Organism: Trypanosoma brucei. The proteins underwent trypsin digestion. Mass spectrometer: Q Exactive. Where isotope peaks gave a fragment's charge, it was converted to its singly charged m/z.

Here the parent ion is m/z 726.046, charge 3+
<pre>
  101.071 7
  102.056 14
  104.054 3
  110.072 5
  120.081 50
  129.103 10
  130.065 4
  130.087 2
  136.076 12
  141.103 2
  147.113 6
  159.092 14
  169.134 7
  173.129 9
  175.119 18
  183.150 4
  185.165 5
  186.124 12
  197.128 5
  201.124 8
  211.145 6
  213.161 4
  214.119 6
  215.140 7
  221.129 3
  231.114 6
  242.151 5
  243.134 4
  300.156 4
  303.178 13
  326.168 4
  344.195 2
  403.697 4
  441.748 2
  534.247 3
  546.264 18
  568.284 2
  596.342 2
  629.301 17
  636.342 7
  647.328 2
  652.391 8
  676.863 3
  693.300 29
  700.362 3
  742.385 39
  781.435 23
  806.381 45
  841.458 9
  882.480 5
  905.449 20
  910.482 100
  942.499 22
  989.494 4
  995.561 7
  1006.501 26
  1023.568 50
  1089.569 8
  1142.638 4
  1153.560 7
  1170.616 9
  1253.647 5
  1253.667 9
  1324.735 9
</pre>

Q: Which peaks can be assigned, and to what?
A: y1 175.119, y2 303.178, y4 546.264, y5 693.300, y6 806.381, y6(2+) 403.697, y7 905.449, y8 1006.501, y9 1153.560, b5 652.391, b6 781.435, b7 910.482, b8 1023.568, b9 1170.616, b10(2+) 636.342, y5-CH4SO 629.301, y6-CH4SO 742.385, y7-CH4SO 841.458, y8-CH4SO 942.499, y9-CH4SO 1089.569, y9-H2O(2+) 568.284, b10-H2O 1253.667, b11-H2O(2+) 676.863, a7 882.480, a9 1142.638, internal-PV-CO 169.134, internal-TV-CO 173.129, internal-IP-CO 183.150, internal-VL-CO 185.165, internal-PV 197.128, internal-TV 201.124, internal-IP 211.145, internal-VL 213.161, internal-EL-CO 215.140, internal-EL 243.134, immonium Q 101.071, immonium E 102.056, immonium M 104.054, immonium F 120.081, immonium W 159.092

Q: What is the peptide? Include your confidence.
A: WRIPVEELFTVLM(+15.99)NEQR
Conf.: near certain